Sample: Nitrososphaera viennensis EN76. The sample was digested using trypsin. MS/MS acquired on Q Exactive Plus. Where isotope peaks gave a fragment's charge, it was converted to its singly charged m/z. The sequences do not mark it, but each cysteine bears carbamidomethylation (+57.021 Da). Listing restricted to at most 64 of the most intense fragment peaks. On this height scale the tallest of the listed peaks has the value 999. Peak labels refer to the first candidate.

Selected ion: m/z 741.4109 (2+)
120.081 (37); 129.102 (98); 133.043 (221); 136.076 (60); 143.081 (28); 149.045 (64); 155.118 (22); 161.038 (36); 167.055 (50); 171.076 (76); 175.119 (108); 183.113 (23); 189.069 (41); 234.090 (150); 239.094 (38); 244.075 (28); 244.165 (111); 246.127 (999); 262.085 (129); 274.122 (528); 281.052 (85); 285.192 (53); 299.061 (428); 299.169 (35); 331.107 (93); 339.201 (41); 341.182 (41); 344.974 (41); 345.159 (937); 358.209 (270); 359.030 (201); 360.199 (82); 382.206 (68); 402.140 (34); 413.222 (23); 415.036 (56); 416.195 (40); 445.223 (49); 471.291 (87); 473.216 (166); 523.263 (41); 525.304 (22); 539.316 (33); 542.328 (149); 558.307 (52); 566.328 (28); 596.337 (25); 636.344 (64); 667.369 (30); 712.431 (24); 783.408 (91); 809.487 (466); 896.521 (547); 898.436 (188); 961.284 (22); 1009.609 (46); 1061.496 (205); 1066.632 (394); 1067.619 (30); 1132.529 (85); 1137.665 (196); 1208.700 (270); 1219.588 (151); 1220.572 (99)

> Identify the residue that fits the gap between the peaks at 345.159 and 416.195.
That is a gap of 71.036, so it matches alanine (A) (residue mass 71.037).

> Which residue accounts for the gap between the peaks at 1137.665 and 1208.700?
Difference 71.035, in line with alanine (A) (residue mass 71.037).

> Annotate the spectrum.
{"y2 +PK": 244.165, "y3 +N": 358.209, "y4 +I": 471.291, "y5 +A": 542.328, "y7 +GI": 712.431, "y8 +P": 809.487, "y9 +S": 896.521, "y10 +I": 1009.609, "y11 +G": 1066.632, "y12 +A": 1137.665, "y13 +A": 1208.700, "b2 +CL": 274.122, "b3 +A": 345.159, "b4 +A": 416.195, "b5 +G": 473.216, "y1-H2O": 129.102, "y3-NH3": 341.182, "y5-NH3": 525.304, "y13-NH3 2+": 596.337, "a1": 133.043, "a2": 246.127, "a5": 445.223, "internal-AA": 143.081, "internal-AIN": 299.169, "internal-PGIA": 339.201, "internal-PGIAIN": 566.328}

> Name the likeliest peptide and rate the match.
CLAAGISPGIAINPK
Est. probability: 99%
Next best: n/a